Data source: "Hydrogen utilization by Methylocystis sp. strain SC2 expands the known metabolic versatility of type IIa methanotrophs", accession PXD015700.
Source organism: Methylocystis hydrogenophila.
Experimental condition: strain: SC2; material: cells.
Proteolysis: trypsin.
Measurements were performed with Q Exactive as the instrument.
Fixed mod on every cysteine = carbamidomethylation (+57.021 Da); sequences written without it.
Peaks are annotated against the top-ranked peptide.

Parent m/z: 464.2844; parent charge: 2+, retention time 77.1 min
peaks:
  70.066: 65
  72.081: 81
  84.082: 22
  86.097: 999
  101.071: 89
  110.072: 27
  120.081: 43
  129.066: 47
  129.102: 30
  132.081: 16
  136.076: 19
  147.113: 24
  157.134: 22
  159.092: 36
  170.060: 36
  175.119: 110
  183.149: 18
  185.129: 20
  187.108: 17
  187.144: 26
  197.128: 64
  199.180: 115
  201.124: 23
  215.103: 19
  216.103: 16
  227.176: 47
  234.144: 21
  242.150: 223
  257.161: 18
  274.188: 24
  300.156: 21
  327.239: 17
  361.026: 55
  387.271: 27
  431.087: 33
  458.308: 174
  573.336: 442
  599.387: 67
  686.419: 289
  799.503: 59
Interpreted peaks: imm V at 72.08, imm L/I at 86.10, a2 at 101.07, b2 at 129.07, int(AL-CO) at 157.13, y1 at 175.12, int(AL) at 185.13, int(LL-CO) at 199.18, int(LL) at 227.18, b3 at 242.15, y2-NH3 at 257.16, y2 at 274.19, int(LDA) at 300.16, y3 at 387.27, y4 at 458.31, y5 at 573.34, y6 at 686.42, y7 at 799.50
Sequence: GALLDALVR
Chance of being right: 99%
PTMs: none
Formula: C41H74N12O12
Monoisotopic mass: 926.5549 Da
Mass error: -0.7 ppm
Neutral mass: 926.554 Da
Stretches of unproven order: G1-A2